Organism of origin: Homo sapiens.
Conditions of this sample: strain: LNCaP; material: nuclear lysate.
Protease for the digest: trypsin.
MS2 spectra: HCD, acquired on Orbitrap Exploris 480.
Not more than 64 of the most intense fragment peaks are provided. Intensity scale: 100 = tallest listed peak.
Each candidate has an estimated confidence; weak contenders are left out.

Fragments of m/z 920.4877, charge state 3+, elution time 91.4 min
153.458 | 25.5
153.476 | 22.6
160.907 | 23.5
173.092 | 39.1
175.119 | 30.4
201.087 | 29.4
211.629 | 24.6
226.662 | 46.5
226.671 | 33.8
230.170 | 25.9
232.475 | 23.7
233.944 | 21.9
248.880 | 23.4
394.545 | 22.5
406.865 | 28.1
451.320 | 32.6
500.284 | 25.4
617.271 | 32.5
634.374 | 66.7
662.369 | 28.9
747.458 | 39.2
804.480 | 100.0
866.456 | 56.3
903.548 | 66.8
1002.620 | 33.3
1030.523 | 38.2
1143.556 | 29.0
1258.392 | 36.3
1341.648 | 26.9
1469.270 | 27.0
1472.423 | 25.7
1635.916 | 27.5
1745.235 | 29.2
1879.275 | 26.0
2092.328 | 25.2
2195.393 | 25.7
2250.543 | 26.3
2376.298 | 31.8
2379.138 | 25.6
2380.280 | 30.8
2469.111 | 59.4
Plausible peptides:
1. (+304.21)-TIDIGVVTAEEALNYGFSGVMLR [0.90]
Chemical formula: C117[13C]7H200N28[15N]2O38S; Backbone bonds with an ion: 9 of 22; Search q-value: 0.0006; Source protein: NADH dehydrogenase [ubiquinone] iron-sulfur protein 2, mitochondrial (NDUFS2, O75306); Species: Homo sapiens; Observed mass: 2758.441 Da; Order taken from the database: T1-D3, T8-L13, N14-Y15, G16-F17, S18-L22
Fragment annotation:
175.12  y1
634.37  b3
662.37  y6
747.46  b4
804.48  b5
866.46  y8
903.55  b6
1002.62  b7
1143.56  y10